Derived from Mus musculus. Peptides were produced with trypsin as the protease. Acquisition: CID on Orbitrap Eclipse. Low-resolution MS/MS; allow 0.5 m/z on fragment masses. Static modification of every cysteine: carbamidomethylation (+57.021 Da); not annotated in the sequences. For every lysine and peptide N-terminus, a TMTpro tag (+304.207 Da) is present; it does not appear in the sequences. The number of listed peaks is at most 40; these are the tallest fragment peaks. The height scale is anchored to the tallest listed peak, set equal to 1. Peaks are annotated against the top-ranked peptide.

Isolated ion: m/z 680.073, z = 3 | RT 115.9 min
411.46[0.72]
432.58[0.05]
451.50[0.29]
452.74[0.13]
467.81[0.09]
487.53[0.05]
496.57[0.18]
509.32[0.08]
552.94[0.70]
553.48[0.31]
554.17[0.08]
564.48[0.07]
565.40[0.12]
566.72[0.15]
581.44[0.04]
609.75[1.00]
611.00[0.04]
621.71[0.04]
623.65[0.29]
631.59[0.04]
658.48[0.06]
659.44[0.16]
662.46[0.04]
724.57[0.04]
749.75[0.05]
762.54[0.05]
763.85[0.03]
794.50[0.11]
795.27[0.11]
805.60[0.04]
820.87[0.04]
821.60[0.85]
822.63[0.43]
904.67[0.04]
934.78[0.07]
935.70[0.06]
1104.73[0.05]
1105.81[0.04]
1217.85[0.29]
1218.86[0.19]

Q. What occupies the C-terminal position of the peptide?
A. Lysine, symbol K.

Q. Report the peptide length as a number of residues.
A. It contains 12 residues.

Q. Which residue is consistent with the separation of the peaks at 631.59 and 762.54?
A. Between the peaks lies a gap of 130.95, matching methionine (M), for which the residue mass is 131.04.

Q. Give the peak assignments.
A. {"609.75": "b8²⁺", "821.60": "y4", "411.46": "y4²⁺", "552.94": "b7²⁺", "822.63": "y4 iso1", "1217.85": "b8", "451.50": "y1", "1218.86": "b8 iso1", "496.57": "b6²⁺", "794.50": "b11²⁺", "467.81": "y5²⁺", "934.78": "y5", "564.48": "y2", "1104.73": "b7", "487.53": "b6-H2O²⁺", "762.54": "b4", "724.57": "y3", "1105.81": "b7 iso1", "631.59": "b3"}

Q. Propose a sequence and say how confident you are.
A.
1. NVIMTQILPCIK, probability 0.99

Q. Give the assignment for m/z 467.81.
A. For m/z 467.81, the assignment is y5²⁺: the last 5 residues (LPCIK), charge 2+.

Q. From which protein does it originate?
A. Serine/threonine-protein phosphatase 2A 65 kDa regulatory subunit A alpha isoform (Ppp2r1a, Q76MZ3), residues 320 to 331.

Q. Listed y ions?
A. y1, y2, y3, y4 and y5.

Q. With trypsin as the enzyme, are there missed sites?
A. There are none.